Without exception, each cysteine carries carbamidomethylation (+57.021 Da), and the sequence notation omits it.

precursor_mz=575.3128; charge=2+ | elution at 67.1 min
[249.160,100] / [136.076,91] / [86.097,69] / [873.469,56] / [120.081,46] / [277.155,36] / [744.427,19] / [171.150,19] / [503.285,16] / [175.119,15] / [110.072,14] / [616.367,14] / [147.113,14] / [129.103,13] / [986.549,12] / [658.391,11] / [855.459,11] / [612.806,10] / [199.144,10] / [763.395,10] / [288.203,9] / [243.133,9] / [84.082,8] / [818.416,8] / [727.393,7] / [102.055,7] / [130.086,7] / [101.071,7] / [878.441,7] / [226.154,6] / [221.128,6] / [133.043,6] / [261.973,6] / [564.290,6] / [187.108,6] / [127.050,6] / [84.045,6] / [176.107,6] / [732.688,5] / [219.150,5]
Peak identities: 147.113 = y1 +K; 503.285 = y4 +DQL; 616.367 = y5 +I; 744.427 = y6 +Q; 873.469 = y7 +E; 986.549 = y8 +L; 277.155 = b2 +YL; 129.103 = y1-H2O; 130.086 = y1-NH3; 727.393 = y6-NH3; 855.459 = y7-H2O; 249.160 = a2; 243.133 = int. LE; 84.045 = immonium E-H2O; 84.082 = immonium K-NH3; 86.097 = immonium L/I; 101.071 = immonium Q; 102.055 = immonium E; 136.076 = immonium Y
Suggested sequence: YLEQIDQLK
Certainty: 99%
PTMs: none
Elemental formula: C52H84N12O17
Backbone bonds with an ion: 6 of 8
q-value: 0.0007
Protein match: Peptidase (WBGene00278717, A0A8R1UW65)
Protein positions: 537-545
Stretches of unproven order: D6-L8

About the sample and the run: The study covers Caenorhabditis briggsae and Pristionchus pacificus. Digest: trypsin. Data were collected with HCD fragmentation on Q Exactive Plus.